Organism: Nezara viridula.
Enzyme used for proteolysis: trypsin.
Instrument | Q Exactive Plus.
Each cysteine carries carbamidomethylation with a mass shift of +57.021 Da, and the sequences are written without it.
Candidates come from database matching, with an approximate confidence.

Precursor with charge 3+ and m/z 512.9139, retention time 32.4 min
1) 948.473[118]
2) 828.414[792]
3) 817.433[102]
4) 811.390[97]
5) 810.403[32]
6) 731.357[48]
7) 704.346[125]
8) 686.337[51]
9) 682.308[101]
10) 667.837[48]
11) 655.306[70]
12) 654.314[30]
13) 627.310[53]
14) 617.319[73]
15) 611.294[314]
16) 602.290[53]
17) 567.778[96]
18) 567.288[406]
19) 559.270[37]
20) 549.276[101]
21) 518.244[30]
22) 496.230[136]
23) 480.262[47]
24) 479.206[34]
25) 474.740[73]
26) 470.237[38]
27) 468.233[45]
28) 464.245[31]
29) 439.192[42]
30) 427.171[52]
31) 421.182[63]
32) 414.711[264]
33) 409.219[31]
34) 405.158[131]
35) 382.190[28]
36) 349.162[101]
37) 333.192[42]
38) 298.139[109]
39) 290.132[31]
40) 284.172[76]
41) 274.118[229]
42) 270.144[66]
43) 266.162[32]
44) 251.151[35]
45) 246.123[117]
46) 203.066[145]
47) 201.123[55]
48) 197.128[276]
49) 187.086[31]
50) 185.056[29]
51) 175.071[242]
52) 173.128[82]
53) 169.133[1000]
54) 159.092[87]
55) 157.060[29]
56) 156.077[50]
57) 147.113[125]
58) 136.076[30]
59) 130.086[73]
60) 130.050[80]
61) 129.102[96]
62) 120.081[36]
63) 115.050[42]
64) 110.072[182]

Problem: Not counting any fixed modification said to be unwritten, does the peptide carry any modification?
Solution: No, there is none to report.

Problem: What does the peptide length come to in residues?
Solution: Length: 13 residues.

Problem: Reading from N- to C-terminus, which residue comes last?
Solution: K, that is, lysine.

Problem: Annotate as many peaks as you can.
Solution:
147.113	y1
284.172	y2
470.237	y4
567.288	y5
704.346	y6
817.433	y7
409.219	y7++
948.473	y8
474.740	y8++
567.778	y9++
611.294	y10++
667.837	y11++
203.066	b2
129.102	y1-H2O
130.086	y1-NH3
266.162	y2-H2O
549.276	y5-H2O
686.337	y6-H2O
559.270	y9-NH3++
602.290	y10-H2O++
185.056	b2-H2O
298.139	b3-H2O
175.071	a2
382.190	internal MLH
405.158	internal SWM
421.182	internal HPGE
518.244	internal ISWM
110.072	imm(H)
159.092	imm(W)

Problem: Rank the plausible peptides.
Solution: DSISWMLHPGEHK
Reliability: almost certain, 99%
Competing matches: none